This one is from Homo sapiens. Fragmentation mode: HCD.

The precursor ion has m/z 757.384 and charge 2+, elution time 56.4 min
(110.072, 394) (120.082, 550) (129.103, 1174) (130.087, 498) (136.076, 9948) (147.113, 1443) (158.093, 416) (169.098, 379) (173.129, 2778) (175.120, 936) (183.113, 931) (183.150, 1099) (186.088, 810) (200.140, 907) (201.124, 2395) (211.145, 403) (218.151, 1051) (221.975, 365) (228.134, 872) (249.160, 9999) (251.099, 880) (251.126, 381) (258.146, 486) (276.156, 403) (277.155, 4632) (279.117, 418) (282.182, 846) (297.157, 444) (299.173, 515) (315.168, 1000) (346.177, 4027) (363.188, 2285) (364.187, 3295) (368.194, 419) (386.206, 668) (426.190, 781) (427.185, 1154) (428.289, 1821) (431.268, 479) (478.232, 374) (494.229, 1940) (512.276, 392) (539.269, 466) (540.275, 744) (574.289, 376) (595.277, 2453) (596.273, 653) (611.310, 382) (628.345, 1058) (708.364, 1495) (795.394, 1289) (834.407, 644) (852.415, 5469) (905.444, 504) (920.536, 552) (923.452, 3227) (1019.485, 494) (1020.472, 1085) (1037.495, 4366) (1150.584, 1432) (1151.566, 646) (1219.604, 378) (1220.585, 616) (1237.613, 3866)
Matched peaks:
147.113	y1 +K
276.156	y2 +E
363.188	y3 +S
494.229	y4 +M
595.277	y5 +T
708.364	y6 +L
795.394	y7 +S
852.415	y8 +G
923.452	y9 +A
1037.495	y10 +N
1150.584	y11 +L
1237.613	y12 +S
277.155	b2 +LY
364.187	b3 +S
129.103	y1-H2O
130.087	y1-NH3
258.146	y2-H2O
834.407	y8-H2O
905.444	y9-H2O
1019.485	y10-H2O
1020.472	y10-NH3
1219.604	y12-H2O
346.177	b3-H2O
574.289	b5-NH3
249.160	a2
158.093	NA-CO internal
173.129	SL-CO internal
183.113	SL-H2O internal
186.088	NA internal
200.140	LN-CO internal
201.124	SL internal
228.134	LN internal
297.157	SLN-H2O internal
299.173	LNA internal
315.168	SLN internal
386.206	SLNA internal
478.232	YSLN internal
136.076	imm Y
Likeliest peptide: LYSLNAGSLTMSEK
Conf.: very high, 99%
Calculated monoisotopic mass: 1512.7494 Da; Backbone bonds with an ion: 12 of 13; Neutral mass: 1512.753 Da; Residues the ladder does not order: L1-Y2